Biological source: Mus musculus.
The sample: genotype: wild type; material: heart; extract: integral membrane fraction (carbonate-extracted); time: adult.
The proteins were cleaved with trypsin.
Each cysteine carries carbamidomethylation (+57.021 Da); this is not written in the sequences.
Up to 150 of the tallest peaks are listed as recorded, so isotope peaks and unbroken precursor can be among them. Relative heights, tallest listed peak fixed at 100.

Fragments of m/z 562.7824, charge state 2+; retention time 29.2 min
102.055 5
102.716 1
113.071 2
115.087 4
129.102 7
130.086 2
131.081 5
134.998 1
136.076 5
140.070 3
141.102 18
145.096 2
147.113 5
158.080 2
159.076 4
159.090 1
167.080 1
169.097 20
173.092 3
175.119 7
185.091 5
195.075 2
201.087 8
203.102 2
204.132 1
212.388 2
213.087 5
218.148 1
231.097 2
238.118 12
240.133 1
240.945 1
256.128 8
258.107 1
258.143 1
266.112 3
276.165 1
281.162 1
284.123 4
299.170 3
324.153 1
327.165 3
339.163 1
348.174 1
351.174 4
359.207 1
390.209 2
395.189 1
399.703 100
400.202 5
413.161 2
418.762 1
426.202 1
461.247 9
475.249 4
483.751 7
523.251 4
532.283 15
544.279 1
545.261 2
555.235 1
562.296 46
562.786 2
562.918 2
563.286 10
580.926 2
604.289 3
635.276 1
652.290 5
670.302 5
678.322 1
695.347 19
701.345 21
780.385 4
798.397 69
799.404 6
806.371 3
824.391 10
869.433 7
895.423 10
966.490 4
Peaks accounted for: 147.113 y1 +K | 475.249 y4 +AQE | 604.289 y5 +E | 701.345 y6 +P | 351.174 y6++ | 798.397 y7 +P | 399.703 y7++ | 869.433 y8 +A | 966.490 y9 +P | 483.751 y9++ | 159.076 b2 +AS | 256.128 b3 +P | 327.165 b4 +A | 129.102 y1-H2O | 130.086 y1-NH3 | 258.143 y2-H2O | 780.385 y7-H2O | 238.118 b3-H2O | 131.081 a2 | 299.170 a4 | 141.102 internal-PA-CO | 167.080 internal-SP-H2O | 169.097 internal-PA | 173.092 internal-EA-CO | 185.091 internal-SP | 201.087 internal-EA | 258.107 internal-QE | 324.153 internal-PPE | 395.189 internal-APPE | 523.251 internal-PPEAQ | 555.235 internal-PEAQE | 652.290 internal-PPEAQE | 102.055 imm(E) | 400.202 y7++ iso1 | 799.404 y7 iso1
Top candidate: ASPAPPEAQEK - 99%
Modified residues: none; Calculated monoisotopic mass: 1123.5510 Da; Precursor error: -0.6 ppm; Matched intensity: 63%; Backbone bonds with an ion: 7 of 10; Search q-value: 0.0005; Source protein: Cytochrome c oxidase copper chaperone (Cox17, P56394); Organism: Mus musculus; Observed mass: 1123.550 Da; Cleavage: one end was not made by the enzyme